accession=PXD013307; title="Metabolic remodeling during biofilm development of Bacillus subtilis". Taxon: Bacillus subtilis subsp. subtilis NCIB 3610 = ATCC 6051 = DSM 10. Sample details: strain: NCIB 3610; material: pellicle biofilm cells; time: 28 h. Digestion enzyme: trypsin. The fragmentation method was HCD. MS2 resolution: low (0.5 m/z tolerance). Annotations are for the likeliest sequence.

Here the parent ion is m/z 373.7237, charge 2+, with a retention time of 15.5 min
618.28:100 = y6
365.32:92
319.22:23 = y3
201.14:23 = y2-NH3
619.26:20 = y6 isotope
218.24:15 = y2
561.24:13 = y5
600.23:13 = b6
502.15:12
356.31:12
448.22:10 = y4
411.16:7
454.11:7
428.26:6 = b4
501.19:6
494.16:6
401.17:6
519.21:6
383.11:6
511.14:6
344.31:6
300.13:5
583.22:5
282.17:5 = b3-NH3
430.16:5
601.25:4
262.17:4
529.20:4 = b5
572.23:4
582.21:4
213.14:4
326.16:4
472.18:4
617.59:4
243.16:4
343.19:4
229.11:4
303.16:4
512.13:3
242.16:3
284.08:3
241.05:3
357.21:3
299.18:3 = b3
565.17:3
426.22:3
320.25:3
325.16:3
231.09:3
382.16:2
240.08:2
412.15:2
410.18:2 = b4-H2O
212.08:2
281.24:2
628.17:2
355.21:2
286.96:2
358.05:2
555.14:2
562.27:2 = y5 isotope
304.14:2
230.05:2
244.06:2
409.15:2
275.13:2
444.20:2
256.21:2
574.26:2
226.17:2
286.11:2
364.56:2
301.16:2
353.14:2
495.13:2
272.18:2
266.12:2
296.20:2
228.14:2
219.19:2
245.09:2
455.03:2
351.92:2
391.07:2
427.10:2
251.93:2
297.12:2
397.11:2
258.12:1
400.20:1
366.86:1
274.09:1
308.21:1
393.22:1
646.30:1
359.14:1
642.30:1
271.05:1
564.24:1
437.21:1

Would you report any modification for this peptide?
No reportable modification.

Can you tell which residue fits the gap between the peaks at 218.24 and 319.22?
The peaks are 100.98 apart, matching threonine (T) with residue mass 101.05.

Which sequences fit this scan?
KGLETAK
Est. probability: 98%